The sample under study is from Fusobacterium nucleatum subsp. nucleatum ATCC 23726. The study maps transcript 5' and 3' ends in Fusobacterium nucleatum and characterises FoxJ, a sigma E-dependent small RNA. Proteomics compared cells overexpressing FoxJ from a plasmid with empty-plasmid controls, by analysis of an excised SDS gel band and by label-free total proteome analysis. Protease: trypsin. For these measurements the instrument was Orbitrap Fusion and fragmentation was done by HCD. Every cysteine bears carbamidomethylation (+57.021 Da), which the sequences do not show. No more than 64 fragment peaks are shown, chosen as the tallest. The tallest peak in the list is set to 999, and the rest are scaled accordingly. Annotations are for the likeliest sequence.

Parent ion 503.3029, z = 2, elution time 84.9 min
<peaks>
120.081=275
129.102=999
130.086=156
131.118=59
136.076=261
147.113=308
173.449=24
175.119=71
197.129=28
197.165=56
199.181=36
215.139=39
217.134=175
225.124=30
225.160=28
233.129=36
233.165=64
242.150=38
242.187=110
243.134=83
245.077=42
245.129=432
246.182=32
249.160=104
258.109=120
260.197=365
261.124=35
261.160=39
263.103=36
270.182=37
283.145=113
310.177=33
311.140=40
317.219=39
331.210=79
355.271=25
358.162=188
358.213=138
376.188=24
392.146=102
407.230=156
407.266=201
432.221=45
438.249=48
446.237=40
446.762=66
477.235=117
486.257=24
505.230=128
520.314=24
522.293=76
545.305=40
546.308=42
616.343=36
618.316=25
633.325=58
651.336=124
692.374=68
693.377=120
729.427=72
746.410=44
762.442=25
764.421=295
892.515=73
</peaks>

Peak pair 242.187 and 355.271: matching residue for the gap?
The match is leucine or isoleucine (L/I): gap 113.084, residue mass 113.084.

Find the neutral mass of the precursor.
By the relation M = (m/z − 1.00728) × 2, M is 1004.591 Da.

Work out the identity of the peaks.
147.11 y1 +K | 260.20 y2 +I | 407.27 y3 +F | 522.29 y4 +D | 651.34 y5 +E | 764.42 y6 +I | 892.52 y7 +K | 446.76 y7++ | 242.19 b2 +IK | 355.27 b3 +I | 746.41 b6 +EDF | 129.10 y1-H2O | 130.09 y1-NH3 | 633.33 y5-H2O | 438.25 y7-NH3++ | 225.16 b2-NH3 | 358.16 internal IED | 376.19 internal DFI | 392.15 internal EDF | 486.26 internal KIED | 505.23 internal IEDF | 120.08 Imm-F

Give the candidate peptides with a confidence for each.
IKIEDFIK
Estimated probability: 99%

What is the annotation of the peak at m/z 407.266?
At m/z 407.266 the ion is y3, which denotes the last 3 residues (FIK), charge 1+.

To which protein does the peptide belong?
Uncharacterized protein (HMPREF0397_0737, D5RC02), residues 379 to 386.